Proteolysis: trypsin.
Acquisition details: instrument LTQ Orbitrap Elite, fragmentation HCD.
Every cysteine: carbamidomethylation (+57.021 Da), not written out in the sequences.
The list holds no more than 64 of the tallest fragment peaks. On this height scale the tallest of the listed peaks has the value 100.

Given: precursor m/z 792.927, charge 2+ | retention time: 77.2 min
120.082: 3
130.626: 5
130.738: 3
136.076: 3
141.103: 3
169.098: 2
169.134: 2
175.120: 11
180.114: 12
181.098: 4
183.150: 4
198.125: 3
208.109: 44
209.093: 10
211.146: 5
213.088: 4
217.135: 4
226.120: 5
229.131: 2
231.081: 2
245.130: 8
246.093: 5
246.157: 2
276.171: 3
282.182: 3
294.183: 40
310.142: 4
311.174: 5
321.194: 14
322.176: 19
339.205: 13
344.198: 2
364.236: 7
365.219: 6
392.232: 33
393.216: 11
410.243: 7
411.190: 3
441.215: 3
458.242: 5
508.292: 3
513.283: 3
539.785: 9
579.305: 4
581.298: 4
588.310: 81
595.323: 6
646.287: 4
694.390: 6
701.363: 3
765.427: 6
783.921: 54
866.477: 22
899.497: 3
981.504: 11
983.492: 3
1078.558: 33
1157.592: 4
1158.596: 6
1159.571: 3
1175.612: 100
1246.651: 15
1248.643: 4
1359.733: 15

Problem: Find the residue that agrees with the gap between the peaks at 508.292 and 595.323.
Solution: With a residue mass of 87.032, serine (S) matches the gap of 87.031.

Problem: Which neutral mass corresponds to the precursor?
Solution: 1583.839 Da, found by subtracting 1.00728 from the m/z and multiplying the difference by 2.

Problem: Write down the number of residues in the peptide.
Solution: 15 residues in total.

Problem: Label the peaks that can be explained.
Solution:
ion	m/z
y1	175.120
y2	246.157
y4	508.292
y5	595.323
y6	694.390
y7	765.427
y8	866.477
y9	981.504
y10	1078.558
y10++	539.785
y11	1175.612
y11++	588.310
y12	1246.651
y13	1359.733
b2	226.120
b3	339.205
b4	410.243
y2-NH3	229.131
y11-H2O	1157.592
y11-NH3	1158.596
y11-H2O++	579.305
b2-H2O	208.109
b2-NH3	209.093
b3-H2O	321.194
b3-NH3	322.176
b4-H2O	392.232
b4-NH3	393.216
b7-H2O	701.363
a2	198.125
precursor-H2O++	783.921
int(AP-CO)	141.103
int(AP)	169.098
int(PL-CO)	183.150
int(PL)	211.146
int(PD)	213.088
int(PLA)	282.182
int(PPD)	310.142
int(PPDT)	411.190
int(PPDTAV)	581.298
Imm-Y	136.076

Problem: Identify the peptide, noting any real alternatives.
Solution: QPLAPPDTAVSYVAR 99%

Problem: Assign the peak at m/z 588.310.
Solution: The annotation at m/z 588.310 is y11++, which stands for the last 11 residues (PPDTAVSYVAR), charge 2+.

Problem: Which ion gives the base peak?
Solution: The signal at m/z 1175.612 is annotated y11: the last 11 residues (PPDTAVSYVAR), charge 1+.

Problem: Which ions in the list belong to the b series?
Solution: b2, b3 and b4.

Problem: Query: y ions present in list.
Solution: y1, y2, y4, y5, y6, y7, y8, y9, y10, y11, y12 and y13.